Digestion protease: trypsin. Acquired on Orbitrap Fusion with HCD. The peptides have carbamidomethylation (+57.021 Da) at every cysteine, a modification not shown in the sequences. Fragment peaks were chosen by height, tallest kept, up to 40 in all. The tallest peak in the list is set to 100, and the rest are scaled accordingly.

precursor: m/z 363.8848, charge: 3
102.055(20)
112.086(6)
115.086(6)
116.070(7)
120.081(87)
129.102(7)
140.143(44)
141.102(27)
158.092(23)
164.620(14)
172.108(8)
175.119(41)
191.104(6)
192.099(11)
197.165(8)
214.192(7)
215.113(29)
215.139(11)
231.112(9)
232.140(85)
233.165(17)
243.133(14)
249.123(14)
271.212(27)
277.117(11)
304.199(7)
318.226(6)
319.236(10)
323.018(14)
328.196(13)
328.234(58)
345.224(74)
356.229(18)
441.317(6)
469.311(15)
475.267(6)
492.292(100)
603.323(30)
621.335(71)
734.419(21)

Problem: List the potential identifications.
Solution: K[+114.0429]ILEFLGR
Match probability: 99%
Close rivals: none found

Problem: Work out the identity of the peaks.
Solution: 175.119 = y1, 232.140 = y2, 345.224 = y3, 492.292 = y4, 621.335 = y5, 734.419 = y6, 356.229 = b2, 469.311 = b3, 158.092 = y1-NH3, 215.113 = y2-NH3, 328.196 = y3-NH3, 475.267 = y4-NH3, 603.323 = y5-H2O, 328.234 = a2, 441.317 = a3, 215.139 = internal LE-CO, 243.133 = internal LE, 249.123 = internal EF-CO, 277.117 = internal EF, 102.055 = immonium E, 112.086 = immonium R-NH3, 120.081 = immonium F

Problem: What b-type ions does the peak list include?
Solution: b2 and b3.

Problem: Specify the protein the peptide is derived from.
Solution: Sulfotransferase 1A1 (Sult1a1, P52840), residues 202 to 209; the same sequence is also encoded elsewhere (other genes: 1).